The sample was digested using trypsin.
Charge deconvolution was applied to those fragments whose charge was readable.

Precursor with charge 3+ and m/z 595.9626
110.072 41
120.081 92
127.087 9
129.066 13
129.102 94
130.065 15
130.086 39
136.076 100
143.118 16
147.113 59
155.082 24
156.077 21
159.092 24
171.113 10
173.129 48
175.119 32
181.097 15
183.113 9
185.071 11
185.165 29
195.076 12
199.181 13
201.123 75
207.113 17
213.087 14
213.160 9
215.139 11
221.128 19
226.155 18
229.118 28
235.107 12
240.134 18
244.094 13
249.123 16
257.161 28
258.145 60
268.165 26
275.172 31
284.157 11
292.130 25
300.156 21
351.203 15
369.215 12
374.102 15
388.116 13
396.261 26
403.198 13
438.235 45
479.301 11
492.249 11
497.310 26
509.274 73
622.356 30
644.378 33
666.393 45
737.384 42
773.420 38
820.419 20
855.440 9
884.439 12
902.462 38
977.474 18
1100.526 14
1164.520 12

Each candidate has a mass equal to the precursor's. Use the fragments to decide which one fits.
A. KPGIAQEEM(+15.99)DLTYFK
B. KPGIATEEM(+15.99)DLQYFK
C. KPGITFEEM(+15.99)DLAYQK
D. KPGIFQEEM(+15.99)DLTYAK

Candidate C.

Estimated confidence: high, 99%
Peak annotations: imm(Y) at 136.076; y1-H2O at 129.102; imm(F) at 120.081; int DL-CO at 201.123; y4 at 509.274; y2-NH3 at 258.145; y1 at 147.113; y3 at 438.235; y6 at 737.384; y1-NH3 at 130.086; b8 at 902.462; b7 at 773.420; b6 at 644.378; y2 at 275.172; y5 at 622.356; y2-H2O at 257.161; int DL at 229.118; b5 at 497.310; int PGI at 268.165; b4 at 396.261; int YQ at 292.130; int PG at 155.082; int DLA at 300.156; y7-CH4SO at 820.419; int TF-CO at 221.128; b2 at 226.155; int AY-CO at 207.113; int GI-CO at 143.118; int TF at 249.123; b10-CH4SO at 1100.526; int AY at 235.107; b10 at 1164.520; int PGIT at 369.215; y4-NH3 at 492.249; int IT at 215.139; b5-H2O at 479.301; int GI at 171.113; int PG-CO at 127.087